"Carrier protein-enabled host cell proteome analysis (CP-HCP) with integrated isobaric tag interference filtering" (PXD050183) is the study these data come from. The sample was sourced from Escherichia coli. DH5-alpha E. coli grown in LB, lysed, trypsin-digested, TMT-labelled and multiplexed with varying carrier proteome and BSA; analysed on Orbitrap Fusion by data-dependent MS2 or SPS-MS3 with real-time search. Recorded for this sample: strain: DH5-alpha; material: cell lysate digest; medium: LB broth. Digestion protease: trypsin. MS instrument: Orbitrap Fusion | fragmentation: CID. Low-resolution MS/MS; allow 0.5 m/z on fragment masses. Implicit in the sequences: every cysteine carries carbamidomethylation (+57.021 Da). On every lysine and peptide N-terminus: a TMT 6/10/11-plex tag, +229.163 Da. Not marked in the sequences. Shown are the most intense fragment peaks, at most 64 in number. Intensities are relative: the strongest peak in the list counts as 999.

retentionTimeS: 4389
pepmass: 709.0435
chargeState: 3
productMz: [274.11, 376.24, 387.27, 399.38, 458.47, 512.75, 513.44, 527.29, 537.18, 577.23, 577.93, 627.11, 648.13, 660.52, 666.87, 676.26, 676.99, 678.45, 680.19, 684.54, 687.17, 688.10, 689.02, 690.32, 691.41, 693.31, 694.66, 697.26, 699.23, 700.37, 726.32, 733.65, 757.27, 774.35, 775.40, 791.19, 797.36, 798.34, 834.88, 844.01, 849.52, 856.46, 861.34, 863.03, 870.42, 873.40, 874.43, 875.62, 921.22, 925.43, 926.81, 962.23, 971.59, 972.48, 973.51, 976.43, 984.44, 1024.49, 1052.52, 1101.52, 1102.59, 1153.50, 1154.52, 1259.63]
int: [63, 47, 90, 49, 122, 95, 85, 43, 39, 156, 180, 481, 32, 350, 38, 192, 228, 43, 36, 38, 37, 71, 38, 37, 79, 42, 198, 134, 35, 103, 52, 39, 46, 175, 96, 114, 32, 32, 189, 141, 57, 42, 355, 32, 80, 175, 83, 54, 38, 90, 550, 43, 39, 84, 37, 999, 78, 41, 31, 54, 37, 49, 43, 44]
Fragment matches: 274.11 = y2; 387.27 = y3; 458.47 = y4; 660.52 = y6; 774.35 = y7; 873.40 = y8; 972.48 = y9; 1101.52 = y10; 700.37 = y13++; 726.32 = b4; 797.36 = b5; 925.43 = b6; 1024.49 = b7; 512.75 = b7++; 1153.50 = b8; 577.23 = b8++; 627.11 = b9++; 676.26 = b10++; 791.19 = b12++; 834.88 = b13++; 870.42 = b14++; 926.81 = b15++; 976.43 = b16++; 527.29 = y5-H2O; 856.46 = y8-NH3; 861.34 = b14-H2O++ or b14-NH3++; 775.40 = y7 13C; 874.43 = y8 13C; 973.51 = y9 13C; 1102.59 = y10 13C; 1154.52 = b8 13C
What it could be:
#1 EFGYAQVEVVNDSALVR | 99%
Precursor mass error: +1.5 ppm; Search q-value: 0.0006